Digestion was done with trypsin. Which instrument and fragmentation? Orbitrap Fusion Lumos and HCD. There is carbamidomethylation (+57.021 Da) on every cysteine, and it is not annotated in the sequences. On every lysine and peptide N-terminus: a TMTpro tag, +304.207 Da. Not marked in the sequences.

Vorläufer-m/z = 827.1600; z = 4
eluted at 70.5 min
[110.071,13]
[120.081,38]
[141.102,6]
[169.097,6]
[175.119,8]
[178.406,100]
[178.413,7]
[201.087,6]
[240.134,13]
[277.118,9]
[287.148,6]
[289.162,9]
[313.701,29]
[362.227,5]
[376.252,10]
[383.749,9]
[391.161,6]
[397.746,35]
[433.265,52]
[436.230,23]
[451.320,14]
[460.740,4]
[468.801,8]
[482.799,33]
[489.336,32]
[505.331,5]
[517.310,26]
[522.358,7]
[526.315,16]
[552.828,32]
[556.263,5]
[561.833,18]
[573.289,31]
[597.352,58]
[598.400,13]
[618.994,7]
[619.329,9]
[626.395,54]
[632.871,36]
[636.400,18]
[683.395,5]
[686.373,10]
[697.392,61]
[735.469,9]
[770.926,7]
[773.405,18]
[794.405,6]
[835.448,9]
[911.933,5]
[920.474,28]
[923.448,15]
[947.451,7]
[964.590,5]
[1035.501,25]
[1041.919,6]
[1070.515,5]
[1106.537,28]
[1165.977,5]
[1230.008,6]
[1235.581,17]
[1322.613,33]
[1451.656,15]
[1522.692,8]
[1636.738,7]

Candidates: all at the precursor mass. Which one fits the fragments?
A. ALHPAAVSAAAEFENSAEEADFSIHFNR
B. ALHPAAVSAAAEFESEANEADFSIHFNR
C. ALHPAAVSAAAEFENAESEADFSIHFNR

It is C, ALHPAAVSAAAEFENAESEADFSIHFNR. b and y ions with a match: 30 for A, 29 for B and 32 for C.

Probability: 99%
Assignments:
* 175.119 = y1
* 289.162 = y2
* 436.230 = y3
* 573.289 = y4
* 287.148 = y4^2
* 686.373 = y5
* 773.405 = y6
* 920.474 = y7
* 460.740 = y7^2
* 1035.501 = y8
* 1106.537 = y9
* 1235.581 = y10
* 1322.613 = y11
* 1451.656 = y12
* 1522.692 = y13
* 1636.738 = y14
* 376.252 = b1
* 489.336 = b2
* 626.395 = b3
* 313.701 = b3^2
* 362.227 = b4^2
* 397.746 = b5^2
* 433.265 = b6^2
* 964.590 = b7
* 482.799 = b7^2
* 526.315 = b8^2
* 561.833 = b9^2
* 597.352 = b10^2
* 632.871 = b11^2
* 697.392 = b12^2
* 770.926 = b13^2
* 835.448 = b14^2
* 556.263 = y4-NH3
* 517.310 = b8-H2O^2
* 552.828 = b9-H2O^2
* 598.400 = a3
* 141.102 = int. PA-CO
* 169.097 = int. PA
* 201.087 = int. AE
* 240.134 = int. PAA
* 277.118 = int. EF
* 391.161 = int. FEN
* 110.071 = imm H
* 120.081 = imm F